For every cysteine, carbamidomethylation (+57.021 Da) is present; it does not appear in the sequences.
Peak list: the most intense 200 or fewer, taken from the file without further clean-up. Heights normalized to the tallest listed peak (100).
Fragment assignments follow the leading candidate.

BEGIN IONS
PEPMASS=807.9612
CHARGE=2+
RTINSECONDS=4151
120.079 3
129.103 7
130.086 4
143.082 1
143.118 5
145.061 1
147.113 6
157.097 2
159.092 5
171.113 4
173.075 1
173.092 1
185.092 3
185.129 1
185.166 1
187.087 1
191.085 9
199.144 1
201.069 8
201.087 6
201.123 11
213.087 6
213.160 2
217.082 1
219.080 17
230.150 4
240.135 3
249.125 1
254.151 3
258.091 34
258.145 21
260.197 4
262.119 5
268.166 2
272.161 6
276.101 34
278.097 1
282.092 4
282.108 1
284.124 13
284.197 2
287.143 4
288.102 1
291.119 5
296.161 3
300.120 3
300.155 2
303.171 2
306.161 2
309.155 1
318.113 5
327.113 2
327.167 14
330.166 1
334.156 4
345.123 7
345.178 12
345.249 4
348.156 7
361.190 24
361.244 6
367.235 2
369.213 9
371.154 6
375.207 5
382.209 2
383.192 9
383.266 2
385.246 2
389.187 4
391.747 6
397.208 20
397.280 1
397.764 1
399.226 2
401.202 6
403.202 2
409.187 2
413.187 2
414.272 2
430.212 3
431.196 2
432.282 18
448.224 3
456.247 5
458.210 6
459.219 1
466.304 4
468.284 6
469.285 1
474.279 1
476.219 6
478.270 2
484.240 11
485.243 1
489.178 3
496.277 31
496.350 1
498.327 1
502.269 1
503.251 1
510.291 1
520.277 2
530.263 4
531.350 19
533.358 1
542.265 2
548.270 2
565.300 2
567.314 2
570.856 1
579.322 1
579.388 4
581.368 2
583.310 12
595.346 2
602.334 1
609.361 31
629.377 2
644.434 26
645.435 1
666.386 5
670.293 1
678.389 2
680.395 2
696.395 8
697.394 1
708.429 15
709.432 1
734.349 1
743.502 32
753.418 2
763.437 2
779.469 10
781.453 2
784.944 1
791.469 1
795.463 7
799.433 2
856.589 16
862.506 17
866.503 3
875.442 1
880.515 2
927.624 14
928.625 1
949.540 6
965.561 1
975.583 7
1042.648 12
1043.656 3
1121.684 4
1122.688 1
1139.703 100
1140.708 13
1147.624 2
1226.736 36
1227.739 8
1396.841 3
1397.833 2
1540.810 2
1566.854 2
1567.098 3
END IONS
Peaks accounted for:
- y1, 147.113
- y2, 260.197
- y3, 361.244
- y4, 432.282
- y5, 531.350
- y6, 644.434
- y7, 743.502
- y8, 856.589
- y9, 927.624
- y10, 1042.648
- y11, 1139.703
- y12, 1226.736
- y14, 1396.841
- b2, 219.080
- b3, 276.101
- b4, 389.187
- b5, 476.219
- y1-H2O, 129.103
- y1-NH3, 130.086
- y4-H2O, 414.272
- y11-H2O, 1121.684
- b2-H2O, 201.069
- b3-H2O, 258.091
- b5-H2O, 458.210
- a2, 191.085
- a4, 361.190
- a5, 448.224
- int. GL-CO, 143.118
- int. SG, 145.061
- int. SP-CO, 157.097
- int. GL, 171.113
- int. AT, 173.092
- int. SP, 185.092
- int. AI, 185.129
- int. IV-CO, 185.166
- int. LS, 201.123
- int. PD, 213.087
- int. IV, 213.160
- int. SGL-H2O, 240.135
- int. VAT-H2O, 254.151
- int. SGL, 258.145
- int. VAT, 272.161
- int. SPD-H2O, 282.108
- int. PDA, 284.124
- int. AIV, 284.197
- int. SPD, 300.120
- int. DAI, 300.155
- int. SGLS, 345.178
- int. SPDA, 371.154
- int. VIVA, 383.266
- int. IVAT, 385.246
- int. PDAI, 397.208
- int. AIVI, 397.280
- int. DAIV, 399.226
- int. PDAIV, 496.277
- int. PDAIVI, 609.361
- y6+i, 645.435
- y9+i, 928.625
- y10+i, 1043.656
- y11-H2O+i, 1122.688
- y11+i, 1140.708
- y12+i, 1227.739
- y14+i, 1397.833
Best candidate: MSGLSPDAIVIVATIK
P(correct): 0.99
Modifications: none; Error: +1.0 ppm; Explained intensity: 67%; Bonds covered: 14 of 15; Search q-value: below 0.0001; Measured neutral mass: 1613.908 Da

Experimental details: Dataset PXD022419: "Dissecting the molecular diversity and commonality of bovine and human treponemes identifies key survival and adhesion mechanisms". The sample: organism: Treponema phagedenis; material: cell pellet. Protease for the digest: trypsin. Spectra were acquired on Q Exactive.